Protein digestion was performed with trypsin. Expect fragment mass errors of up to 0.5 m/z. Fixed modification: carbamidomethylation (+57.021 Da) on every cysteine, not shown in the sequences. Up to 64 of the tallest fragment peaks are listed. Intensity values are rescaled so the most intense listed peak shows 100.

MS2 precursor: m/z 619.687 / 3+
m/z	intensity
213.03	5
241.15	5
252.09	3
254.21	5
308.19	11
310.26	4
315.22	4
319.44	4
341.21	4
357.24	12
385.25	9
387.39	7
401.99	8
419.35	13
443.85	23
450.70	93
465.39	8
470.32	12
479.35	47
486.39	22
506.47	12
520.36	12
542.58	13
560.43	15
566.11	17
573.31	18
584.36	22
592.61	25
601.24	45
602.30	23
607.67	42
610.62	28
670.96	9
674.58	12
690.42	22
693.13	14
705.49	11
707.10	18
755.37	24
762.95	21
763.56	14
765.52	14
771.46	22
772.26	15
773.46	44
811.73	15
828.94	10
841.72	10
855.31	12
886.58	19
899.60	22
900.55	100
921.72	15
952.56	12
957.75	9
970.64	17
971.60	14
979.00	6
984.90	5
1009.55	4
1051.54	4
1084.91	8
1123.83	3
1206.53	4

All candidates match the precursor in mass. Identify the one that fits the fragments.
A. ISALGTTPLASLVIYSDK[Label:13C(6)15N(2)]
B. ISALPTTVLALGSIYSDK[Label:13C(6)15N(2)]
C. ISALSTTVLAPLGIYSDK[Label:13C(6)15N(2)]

Answer: C
How many b and y ions match? 5 for A, 4 for B and 19 for C.

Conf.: firm
Interpreted peaks: 900.55 = y8 | 450.70 = y8++ | 479.35 = b10++ | 773.46 = b8 | 592.61 = y11++ | 443.85 = b9++ | 690.42 = y6 | 486.39 = y9++ | 584.36 = b12++ | 886.58 = b9 | 573.31 = b6 | 357.24 = y3 | 520.36 = y4 | 470.32 = b10-H2O++ | 828.94 = y16++ | 385.25 = b4 | 957.75 = b10 | 387.39 = b8++ | 254.21 = b3-H2O | 252.09 = y2-H2O